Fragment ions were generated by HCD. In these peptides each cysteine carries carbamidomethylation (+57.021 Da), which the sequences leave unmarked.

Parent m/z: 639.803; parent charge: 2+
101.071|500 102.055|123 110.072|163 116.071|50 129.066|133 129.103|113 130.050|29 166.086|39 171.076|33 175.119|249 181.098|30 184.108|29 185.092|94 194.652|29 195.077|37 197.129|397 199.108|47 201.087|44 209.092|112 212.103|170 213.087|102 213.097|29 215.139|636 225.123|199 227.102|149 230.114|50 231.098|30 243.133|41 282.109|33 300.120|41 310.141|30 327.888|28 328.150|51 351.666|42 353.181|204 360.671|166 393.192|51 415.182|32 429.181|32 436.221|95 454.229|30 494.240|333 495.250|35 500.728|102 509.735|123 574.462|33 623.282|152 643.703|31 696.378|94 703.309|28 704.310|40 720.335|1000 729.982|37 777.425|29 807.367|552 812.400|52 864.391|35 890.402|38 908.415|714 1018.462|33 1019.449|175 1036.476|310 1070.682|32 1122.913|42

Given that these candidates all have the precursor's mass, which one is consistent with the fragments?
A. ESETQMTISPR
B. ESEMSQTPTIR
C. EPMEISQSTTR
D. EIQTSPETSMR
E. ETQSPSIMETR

Best fit: D
Match counts for b and y ions: 1 for A, 1 for B, 2 for C, 10 for D and 2 for E.

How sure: 99%
Matched peaks:
* 101.071 = imm. Q
* 102.055 = a1
* 175.119 = y1
* 185.092 = int SP
* 199.108 = int PE-CO
* 209.092 = int PE-H2O
* 212.103 = int QT-H2O
* 213.087 = int ET-H2O
* 215.139 = a2
* 225.123 = b2-H2O
* 227.102 = int PE
* 230.114 = int QT
* 231.098 = int ET
* 243.133 = b2
* 310.141 = int PET-H2O
* 328.150 = int PET
* 351.666 = y6-H2O(2+)
* 353.181 = b3-H2O
* 360.671 = y6(2+)
* 393.192 = y3
* 415.182 = int TSPE
* 454.229 = b4-H2O
* 494.240 = y4
* 509.735 = y9-H2O(2+)
* 623.282 = y5
* 703.309 = y6-NH3
* 720.335 = y6
* 807.367 = y7
* 890.402 = y8-H2O
* 908.415 = y8
* 1018.462 = y9-H2O
* 1019.449 = y9-NH3
* 1036.476 = y9